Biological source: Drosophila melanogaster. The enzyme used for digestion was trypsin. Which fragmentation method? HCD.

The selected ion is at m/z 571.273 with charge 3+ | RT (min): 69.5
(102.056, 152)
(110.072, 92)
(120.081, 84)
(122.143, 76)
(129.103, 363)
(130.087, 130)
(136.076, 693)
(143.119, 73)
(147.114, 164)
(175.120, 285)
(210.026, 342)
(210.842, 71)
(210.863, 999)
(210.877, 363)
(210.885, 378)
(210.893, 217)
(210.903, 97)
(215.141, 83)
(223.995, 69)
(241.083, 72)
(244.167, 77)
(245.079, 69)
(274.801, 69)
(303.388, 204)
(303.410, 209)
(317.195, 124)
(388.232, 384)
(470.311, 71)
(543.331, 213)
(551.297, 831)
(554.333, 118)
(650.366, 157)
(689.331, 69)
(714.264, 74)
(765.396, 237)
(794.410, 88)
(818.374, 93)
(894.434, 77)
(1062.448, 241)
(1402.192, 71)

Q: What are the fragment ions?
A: {"y1 +R": 175.120, "y3 +AA": 317.195, "y4 +A": 388.232, "y5 +Y": 551.297, "y6 +V": 650.366, "y7 +D": 765.396, "y8 +E": 894.434, "b7": 689.331, "b8 +E": 818.374, "b10 +ED": 1062.448, "imm(E)": 102.056, "imm(Y)": 136.076}

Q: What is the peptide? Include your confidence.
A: YGKPDAGEEDVYAAAR (0.99)

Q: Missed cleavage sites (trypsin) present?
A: Missed sites: 0.

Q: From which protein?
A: Mitochondrial potassium channel ATP-binding subunit (Dmel\CG1824, Q9VYL5), residues 561 to 576; it is shared, with other genes numbering 1.

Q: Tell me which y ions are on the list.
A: y1, y3, y4, y5, y6, y7 and y8.

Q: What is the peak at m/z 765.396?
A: The ion observed at m/z 765.396 is y7. It represents the last 7 residues (DVYAAAR), charge 1+.